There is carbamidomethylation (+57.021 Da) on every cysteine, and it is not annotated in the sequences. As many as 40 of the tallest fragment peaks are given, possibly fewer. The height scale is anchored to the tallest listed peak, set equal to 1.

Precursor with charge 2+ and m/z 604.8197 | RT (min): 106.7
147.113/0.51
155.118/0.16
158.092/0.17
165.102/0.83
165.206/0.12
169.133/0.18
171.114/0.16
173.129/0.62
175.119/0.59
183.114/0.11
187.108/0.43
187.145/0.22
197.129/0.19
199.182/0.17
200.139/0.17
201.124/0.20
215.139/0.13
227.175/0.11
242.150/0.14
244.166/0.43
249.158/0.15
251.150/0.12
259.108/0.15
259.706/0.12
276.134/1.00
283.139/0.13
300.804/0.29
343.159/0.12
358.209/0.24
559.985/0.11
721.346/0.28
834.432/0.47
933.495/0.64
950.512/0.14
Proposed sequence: FQVLDFTNPK
Match probability: 99%
Modifications: none
Formula: C57H85N13O16
Monoisotopic mass: 1207.6237 Da
Precursor mass error: +0.9 ppm
Share of listed intensity explained: 39%
Bond coverage: 6 of 9
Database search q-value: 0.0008
Protein match: Large ribosomal subunit protein uL1m (Mrpl1, D3ZFE9)
Residues: 138-147
Protein's organism: Rattus norvegicus
Observed mass: 1207.625 Da
Order not shown by the fragments: F1-Q2, D5-T7
Marked peaks:
147.11 → y1
244.17 → y2
259.11 → b2-NH3
276.13 → b2
358.21 → y3
721.35 → y6
834.43 → y7
933.50 → y8

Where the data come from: Sample organism: Rattus norvegicus. Experimental condition: strain: Sprague-Dawley; material: liver; treatment: none (standard diet alone); dose: 0 mg/kg body weight; medium: standard diet; time: 12 weeks. Enzymatic digestion was performed using trypsin. Fragmentation was carried out by HCD, with Q Exactive as the instrument.